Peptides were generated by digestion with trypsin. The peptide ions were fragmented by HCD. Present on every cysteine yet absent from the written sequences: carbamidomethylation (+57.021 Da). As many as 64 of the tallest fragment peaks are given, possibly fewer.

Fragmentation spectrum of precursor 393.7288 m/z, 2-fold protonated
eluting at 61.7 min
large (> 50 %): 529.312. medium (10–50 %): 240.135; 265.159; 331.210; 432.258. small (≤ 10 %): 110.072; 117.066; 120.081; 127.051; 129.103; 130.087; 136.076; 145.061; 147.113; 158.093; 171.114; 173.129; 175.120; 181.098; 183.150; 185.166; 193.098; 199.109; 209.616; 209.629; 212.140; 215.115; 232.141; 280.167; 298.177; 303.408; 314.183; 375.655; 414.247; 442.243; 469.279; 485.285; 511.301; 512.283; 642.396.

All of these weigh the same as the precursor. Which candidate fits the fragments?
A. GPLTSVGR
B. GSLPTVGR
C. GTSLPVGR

B, that is, GSLPTVGR. b and y ions with a match: 3 for A, 8 for B and 3 for C.

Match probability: 0.99
What each peak is:
y5 529.312
y5^2 265.159
y4 432.258
y3 331.210
b3-H2O 240.135
y5-H2O 511.301
y1 175.120
internal PT 199.109
internal PT-CO 171.114
y2 232.141
y5-NH3 512.283
y6 642.396
b2-H2O 127.051
b2 145.061
internal SLP-H2O 280.167
internal PT-H2O 181.098
y2-NH3 215.115
y3-NH3 314.183
a2 117.066
y4-H2O 414.247
y1-NH3 158.093
internal SLP 298.177